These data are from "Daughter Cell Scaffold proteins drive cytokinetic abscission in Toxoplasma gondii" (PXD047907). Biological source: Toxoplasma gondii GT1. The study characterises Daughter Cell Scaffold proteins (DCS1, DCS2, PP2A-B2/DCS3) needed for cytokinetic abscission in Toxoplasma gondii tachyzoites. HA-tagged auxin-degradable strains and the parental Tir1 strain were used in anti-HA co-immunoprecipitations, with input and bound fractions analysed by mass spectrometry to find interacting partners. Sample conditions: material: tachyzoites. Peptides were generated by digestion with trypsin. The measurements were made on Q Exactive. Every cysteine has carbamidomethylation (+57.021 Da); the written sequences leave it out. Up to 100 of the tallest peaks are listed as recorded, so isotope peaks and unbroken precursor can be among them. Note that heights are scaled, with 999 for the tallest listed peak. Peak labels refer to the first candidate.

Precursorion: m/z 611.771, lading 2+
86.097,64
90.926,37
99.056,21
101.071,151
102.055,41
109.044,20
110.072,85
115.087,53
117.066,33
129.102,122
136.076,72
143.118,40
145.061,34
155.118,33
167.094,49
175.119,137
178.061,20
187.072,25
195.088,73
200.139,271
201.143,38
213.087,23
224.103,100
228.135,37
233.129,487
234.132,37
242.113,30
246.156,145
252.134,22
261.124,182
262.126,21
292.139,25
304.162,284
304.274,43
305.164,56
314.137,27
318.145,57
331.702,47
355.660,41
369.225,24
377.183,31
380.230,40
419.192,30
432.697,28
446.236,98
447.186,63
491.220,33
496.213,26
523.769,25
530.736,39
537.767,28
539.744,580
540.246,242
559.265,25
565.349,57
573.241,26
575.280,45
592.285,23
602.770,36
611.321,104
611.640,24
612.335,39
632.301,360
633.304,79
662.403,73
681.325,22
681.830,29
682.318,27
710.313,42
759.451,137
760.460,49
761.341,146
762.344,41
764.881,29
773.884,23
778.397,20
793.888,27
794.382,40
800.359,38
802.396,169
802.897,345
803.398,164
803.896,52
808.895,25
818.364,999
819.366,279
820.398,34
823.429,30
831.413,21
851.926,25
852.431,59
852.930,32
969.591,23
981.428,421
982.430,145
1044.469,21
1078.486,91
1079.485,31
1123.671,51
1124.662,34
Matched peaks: 102.06 Imm-E, 117.07 a(2), 136.08 Imm-Y, 145.06 b(2), 175.12 y(1), 187.07 int. GE, 224.10 b(3)-H2O, 233.13 int. PY-CO, 234.13 int. PY-CO iso1, 242.11 b(3), 246.16 y(2), 261.12 int. PY, 262.13 int. PY iso1, 318.15 int. PYG, 446.24 y(4), 447.19 int. PYGE, 491.22 y(9) 2+, 530.74 y(10)-H2O 2+, 539.74 y(10) 2+, 540.25 y(10) 2+ iso1, 575.28 y(5), 602.77 prec-H2O 2+, 632.30 y(6), 633.30 y(6) iso1, 761.34 y(7), 762.34 y(7) iso1, 800.36 y(8)-H2O, 818.36 y(8), 819.37 y(8) iso1, 981.43 y(9), 982.43 y(9) iso1, 1078.49 y(10), 1079.49 y(10) iso1
Proposed peptide: GSPYGEGEAEAR
Chance of being right: 0.99
Alternatives: none in contention
Calculated mass: 1221.5262 Da
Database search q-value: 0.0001
Protein match: Putative microtubule-associated protein RP/EB family (TGGT1_227650, A0A125YQN6)
Organism: Toxoplasma gondii
Precursor neutral mass: 1221.527 Da
Residues whose order the peaks leave open: G1-S2, A9-E10